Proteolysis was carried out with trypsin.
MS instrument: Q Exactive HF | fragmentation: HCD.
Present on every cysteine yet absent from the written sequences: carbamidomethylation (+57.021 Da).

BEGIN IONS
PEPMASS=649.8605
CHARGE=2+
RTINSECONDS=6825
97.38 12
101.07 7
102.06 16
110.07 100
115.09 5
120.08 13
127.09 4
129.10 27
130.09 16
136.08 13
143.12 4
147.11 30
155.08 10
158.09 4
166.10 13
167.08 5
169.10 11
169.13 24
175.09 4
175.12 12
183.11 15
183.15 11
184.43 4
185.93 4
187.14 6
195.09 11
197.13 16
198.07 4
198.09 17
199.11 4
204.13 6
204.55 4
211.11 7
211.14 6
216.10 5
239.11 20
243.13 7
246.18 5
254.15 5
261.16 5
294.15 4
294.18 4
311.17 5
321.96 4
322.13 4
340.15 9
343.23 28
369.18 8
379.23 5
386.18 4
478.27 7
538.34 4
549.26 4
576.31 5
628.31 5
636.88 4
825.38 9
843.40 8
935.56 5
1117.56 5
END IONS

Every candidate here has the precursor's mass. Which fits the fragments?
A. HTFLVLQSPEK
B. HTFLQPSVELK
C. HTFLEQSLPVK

C fits best. Matches among the b and y ions: 3 for A, 3 for B and 7 for C.

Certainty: 99%
Peak identities:
- y1, 147.11
- y2, 246.18
- y3, 343.23
- b2, 239.11
- b3, 386.18
- b5, 628.31
- b7, 843.40
- y1-H2O, 129.10
- y1-NH3, 130.09
- b7-H2O, 825.38
- Q immonium, 101.07
- E immonium, 102.06
- H immonium, 110.07
- F immonium, 120.08